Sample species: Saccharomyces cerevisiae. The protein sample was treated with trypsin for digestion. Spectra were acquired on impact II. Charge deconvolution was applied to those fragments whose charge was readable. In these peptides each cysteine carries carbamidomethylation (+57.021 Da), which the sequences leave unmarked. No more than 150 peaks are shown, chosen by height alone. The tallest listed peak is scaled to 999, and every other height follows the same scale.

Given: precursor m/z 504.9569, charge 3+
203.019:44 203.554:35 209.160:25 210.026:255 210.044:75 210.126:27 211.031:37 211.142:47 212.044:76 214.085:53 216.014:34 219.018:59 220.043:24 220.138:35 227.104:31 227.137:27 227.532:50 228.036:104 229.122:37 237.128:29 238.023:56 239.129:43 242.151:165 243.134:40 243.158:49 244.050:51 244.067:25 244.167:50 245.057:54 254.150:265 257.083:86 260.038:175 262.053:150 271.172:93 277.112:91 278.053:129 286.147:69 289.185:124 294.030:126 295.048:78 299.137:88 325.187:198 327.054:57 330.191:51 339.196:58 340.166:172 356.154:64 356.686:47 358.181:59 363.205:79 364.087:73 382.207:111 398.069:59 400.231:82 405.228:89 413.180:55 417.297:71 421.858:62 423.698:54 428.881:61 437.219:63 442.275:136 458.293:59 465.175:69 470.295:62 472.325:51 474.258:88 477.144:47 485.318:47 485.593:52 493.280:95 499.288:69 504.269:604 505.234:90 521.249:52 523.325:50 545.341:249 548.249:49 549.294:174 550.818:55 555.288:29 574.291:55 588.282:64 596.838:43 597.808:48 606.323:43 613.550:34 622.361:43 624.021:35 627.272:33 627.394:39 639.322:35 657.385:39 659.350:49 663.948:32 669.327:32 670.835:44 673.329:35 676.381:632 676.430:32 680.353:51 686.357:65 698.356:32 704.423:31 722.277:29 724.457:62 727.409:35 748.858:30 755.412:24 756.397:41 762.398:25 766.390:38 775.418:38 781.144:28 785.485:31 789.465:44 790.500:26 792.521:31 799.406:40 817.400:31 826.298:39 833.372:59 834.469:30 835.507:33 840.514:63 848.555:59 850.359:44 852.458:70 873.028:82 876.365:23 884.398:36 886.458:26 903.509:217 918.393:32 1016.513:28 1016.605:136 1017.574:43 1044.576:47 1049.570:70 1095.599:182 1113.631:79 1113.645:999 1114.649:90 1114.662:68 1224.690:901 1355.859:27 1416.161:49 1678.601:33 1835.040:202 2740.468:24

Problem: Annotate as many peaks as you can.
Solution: a3 = 244.167, b3-H2O = 254.150, internal PIN = 325.187, b4-H2O = 382.207, y4 = 545.341, y5-NH3 = 659.350, y5 = 676.381, internal PINIME = 698.356, y6 = 789.465, y7 = 903.509, y9 = 1113.645, y9 M+1 = 1114.649

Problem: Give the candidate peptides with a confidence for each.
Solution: GTIQPINIMELRK, probability 0.99

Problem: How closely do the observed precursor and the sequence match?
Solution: The calculated m/z equals 504.9571; accordingly, the error equals -0.3 ppm.